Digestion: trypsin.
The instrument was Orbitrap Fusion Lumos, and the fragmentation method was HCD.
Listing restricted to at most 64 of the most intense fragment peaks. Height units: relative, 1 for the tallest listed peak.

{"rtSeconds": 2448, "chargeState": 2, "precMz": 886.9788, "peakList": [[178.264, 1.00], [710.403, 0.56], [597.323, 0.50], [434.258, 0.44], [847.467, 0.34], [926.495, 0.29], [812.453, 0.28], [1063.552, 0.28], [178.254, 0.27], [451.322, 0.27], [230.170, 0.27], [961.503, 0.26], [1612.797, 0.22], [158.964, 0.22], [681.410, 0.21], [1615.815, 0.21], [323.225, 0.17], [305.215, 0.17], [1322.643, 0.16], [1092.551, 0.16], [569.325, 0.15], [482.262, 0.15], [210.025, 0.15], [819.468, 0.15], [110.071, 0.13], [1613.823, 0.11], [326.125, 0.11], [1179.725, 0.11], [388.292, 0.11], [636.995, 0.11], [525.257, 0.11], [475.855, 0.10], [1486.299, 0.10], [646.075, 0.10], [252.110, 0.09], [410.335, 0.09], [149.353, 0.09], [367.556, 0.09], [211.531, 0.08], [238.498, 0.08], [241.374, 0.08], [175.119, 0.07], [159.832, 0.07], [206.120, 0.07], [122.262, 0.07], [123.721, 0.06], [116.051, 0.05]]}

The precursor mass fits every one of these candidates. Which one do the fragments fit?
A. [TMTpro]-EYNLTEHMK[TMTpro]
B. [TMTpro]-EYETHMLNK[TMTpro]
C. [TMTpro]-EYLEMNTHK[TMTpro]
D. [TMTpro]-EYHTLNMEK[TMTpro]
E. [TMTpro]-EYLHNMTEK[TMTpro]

E - [TMTpro]-EYLHNMTEK[TMTpro].

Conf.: 0.99
Peak assignments: 110.071 H immonium, 252.110 int. HN, 305.215 intact tag, 434.258 b1, 451.322 y1, 569.325 a2, 597.323 b2, 681.410 y3, 710.403 b3, 812.453 y4, 819.468 a4, 847.467 b4, 926.495 y5, 961.503 b5, 1063.552 y6, 1092.551 b6, 1322.643 b8